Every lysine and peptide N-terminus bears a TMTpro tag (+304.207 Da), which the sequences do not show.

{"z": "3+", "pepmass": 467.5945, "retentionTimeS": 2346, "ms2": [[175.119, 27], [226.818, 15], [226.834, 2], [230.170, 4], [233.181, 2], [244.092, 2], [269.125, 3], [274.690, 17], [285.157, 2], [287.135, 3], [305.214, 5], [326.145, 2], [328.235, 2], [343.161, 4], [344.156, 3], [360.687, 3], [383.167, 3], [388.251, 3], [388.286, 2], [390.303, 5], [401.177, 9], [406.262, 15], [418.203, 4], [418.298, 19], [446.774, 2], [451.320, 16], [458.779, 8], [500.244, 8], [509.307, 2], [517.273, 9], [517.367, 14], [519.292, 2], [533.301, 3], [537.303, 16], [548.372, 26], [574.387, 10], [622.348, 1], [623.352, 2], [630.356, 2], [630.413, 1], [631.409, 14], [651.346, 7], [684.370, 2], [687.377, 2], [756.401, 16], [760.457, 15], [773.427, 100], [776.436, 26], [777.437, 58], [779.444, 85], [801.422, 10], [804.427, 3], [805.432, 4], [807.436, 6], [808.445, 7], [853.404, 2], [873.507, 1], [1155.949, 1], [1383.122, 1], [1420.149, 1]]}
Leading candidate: TMNSDPK (fairly high, 95%)
Mods: only the fixed ones | Precursor error: -0.7 ppm | Bonds covered: 5 of 6 | From protein: Uncharacterized protein (Bd2932, Q6MJ51) | Position in protein: 944-950 | Organism: Bdellovibrio bacteriovorus | Order taken from the database: S4-D5
Ions assigned:
  548.372 y2
  274.690 y2^2+
  451.320 y1
  537.303 b2
  406.262 b1
  651.346 b3
  305.214 tag ion
  623.352 a3
  509.307 a2
  519.292 b2-H2O
  853.404 b5

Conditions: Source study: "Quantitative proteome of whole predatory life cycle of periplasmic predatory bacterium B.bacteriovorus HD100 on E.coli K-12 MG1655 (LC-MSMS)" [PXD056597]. The sample was prepared from Bdellovibrio bacteriovorus HD100. Sample conditions: strain: HD100 and K-12 MG1655; material: cell pellet; genotype: wild type; medium: Ca/HEPES buffer. Digestion of the proteins employed trypsin. Acquisition was done on Orbitrap Fusion Lumos.